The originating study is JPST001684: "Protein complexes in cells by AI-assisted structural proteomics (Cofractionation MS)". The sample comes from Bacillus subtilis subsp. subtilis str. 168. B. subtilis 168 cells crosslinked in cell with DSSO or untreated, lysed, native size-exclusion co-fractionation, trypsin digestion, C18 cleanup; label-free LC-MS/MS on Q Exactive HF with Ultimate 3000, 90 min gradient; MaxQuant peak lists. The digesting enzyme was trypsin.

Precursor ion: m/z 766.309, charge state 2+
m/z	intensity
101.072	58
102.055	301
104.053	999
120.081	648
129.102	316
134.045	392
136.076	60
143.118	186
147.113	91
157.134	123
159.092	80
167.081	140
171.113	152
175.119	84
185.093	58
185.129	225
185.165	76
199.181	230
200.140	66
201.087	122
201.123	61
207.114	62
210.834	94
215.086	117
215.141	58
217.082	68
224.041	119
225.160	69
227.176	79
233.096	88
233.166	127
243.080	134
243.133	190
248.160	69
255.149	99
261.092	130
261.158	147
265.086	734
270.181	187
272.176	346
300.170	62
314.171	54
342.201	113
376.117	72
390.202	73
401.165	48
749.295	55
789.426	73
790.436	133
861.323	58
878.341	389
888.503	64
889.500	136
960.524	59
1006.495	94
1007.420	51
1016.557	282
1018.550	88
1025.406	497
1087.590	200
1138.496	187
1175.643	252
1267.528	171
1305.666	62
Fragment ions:
134.045	y1 +D
265.086	y2 +M
749.295	b6
878.341	b7 +E
1025.406	b8 +F
1138.496	b9 +L
1267.528	b10 +E
376.117	y3-H2O
861.323	b7-NH3
390.202	int(EFL)
102.055	imm. E
104.053	imm. M
120.081	imm. F
What it could be:
  KMDENMEFLEMD	0.99
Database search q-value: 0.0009